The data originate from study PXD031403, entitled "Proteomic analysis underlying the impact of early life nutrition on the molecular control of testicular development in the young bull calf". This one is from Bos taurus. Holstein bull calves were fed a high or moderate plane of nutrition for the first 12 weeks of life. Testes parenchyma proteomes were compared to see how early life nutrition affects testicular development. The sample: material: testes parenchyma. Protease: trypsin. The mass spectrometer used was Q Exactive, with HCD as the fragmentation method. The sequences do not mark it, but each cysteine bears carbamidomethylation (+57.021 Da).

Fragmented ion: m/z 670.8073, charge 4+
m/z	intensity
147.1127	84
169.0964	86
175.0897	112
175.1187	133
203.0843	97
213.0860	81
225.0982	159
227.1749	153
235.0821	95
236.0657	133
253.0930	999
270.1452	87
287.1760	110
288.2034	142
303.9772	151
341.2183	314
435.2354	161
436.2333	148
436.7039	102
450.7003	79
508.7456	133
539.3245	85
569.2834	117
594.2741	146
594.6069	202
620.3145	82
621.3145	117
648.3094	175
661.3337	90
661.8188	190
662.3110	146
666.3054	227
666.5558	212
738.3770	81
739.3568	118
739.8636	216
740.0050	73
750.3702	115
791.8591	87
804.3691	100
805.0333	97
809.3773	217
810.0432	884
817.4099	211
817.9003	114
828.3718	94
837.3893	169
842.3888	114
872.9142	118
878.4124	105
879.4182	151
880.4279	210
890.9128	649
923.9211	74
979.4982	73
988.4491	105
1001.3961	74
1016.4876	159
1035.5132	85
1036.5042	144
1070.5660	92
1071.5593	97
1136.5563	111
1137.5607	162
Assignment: DHPDLQGHPTDEMFESVGDRELR
Confidence in the match: fairly high
Calculated monoisotopic mass: 2679.1983 Da
Precursor error: +0.7 ppm
Backbone bonds with an ion: 8 of 22
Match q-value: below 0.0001
Protein's organism: Bos taurus
Neutral mass: 2679.200 Da
Order not fixed by the main ion series: D1-H2, P3-D4, L5-H8, D11-D19, R20-E21
Explained peaks: 253.0930: b2, 810.0432: y21^3, 890.9128: y15^2, 666.3054: parent-18^4, 666.5558: parent-17^4, 594.6069: y15^3 isotope, 648.3094: int(PDLQGH), 225.0982: a2, 594.2741: y15^3, 288.2034: y2, 175.1187: y1, 739.3568: y19^3, 842.3888: y14^2, 287.1760: y4^2, 235.0821: b2-18, 791.8591: y13^2, 450.7003: b8^2